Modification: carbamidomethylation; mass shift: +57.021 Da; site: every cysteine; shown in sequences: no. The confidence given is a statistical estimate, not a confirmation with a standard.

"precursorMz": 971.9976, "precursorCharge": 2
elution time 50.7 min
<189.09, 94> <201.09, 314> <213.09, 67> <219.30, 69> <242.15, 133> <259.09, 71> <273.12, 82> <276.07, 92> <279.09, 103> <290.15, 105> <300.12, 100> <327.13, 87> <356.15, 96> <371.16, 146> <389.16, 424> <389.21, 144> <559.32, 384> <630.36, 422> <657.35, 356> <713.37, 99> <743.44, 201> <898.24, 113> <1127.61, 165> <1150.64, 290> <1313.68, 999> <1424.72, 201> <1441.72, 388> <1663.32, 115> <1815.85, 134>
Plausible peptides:
#1 STEALQGEQQQLAGIVDR: 0.99
Modified residues: none
Precursor error: +2.6 ppm
Bonds covered: 10 of 17
Protein match: Dynein heavy chain linker domain-containing protein (LMXM_07_0480, E9AL60)
Location: 3068-3085
Neutral mass: 1941.981 Da
Order not shown by the fragments: S1-T2, E3-A4, G7-E8, G14-I15, D17-R18
Matched peaks: b2 = 189.09, internal EA = 201.09, internal LQ = 242.15, y2-NH3 = 273.12, y2 = 290.15, b3-H2O = 300.12, b4-H2O = 371.16, b4 = 389.16, y3 = 389.21, y5 = 559.32, y6 = 630.36, y12^2+ = 657.35, y7 = 743.44, y10 = 1127.61, y12 = 1313.68, y13-NH3 = 1424.72, y13 = 1441.72

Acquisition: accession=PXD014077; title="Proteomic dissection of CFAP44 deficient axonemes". This sample is of Leishmania mexicana MHOM/GT/2001/U1103 origin. Proteolysis: trypsin. MS instrument: Q Exactive | fragmentation: HCD.